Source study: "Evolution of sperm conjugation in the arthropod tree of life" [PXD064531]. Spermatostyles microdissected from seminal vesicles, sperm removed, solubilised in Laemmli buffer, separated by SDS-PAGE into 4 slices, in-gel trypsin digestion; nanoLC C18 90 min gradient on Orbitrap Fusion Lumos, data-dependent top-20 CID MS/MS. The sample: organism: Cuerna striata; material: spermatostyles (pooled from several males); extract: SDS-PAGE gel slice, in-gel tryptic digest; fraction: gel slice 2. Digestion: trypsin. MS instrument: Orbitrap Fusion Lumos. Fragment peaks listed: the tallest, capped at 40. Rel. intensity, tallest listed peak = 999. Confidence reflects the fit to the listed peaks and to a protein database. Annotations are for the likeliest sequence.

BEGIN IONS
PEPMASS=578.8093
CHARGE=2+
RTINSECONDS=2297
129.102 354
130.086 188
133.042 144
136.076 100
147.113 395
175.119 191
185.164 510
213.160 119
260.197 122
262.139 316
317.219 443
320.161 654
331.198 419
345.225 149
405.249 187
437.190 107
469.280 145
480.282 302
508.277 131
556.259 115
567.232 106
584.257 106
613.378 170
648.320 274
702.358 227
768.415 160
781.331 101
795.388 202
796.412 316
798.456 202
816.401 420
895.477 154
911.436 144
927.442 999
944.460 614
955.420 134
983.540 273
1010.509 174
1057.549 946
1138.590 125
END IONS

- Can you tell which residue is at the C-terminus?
  Lysine, K.

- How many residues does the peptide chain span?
  The peptide has 9 residues.

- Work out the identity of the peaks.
  147.113 y1 +K, 262.139 y2 +D, 508.277 y4 +FV, 702.358 y5 +H(cam), 816.401 y6 +N, 944.460 y7 +Q, 1057.549 y8 +L, 213.160 b2 +VL, 796.412 b6, 895.477 b7 +V, 1010.509 b8 +D, 129.102 y1-H2O, 130.086 y1-NH3, 927.442 y7-NH3, 185.164 a2, 768.415 a6, 437.190 int. QNH(cam), 584.257 int. QNH(cam)F

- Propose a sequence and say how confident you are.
  1) VLQNH(cam)FVDK | 90%

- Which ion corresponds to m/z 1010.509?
  Assignment for m/z 1010.509: b8, i.e. the first 8 residues (VLQNHFVD), charge 1+.

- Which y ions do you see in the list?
  y1, y2, y4, y5, y6, y7 and y8.

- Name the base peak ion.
  m/z 927.442: y7-NH3, the last 7 residues (QNHFVDK), charge 1+ after loss of ammonia.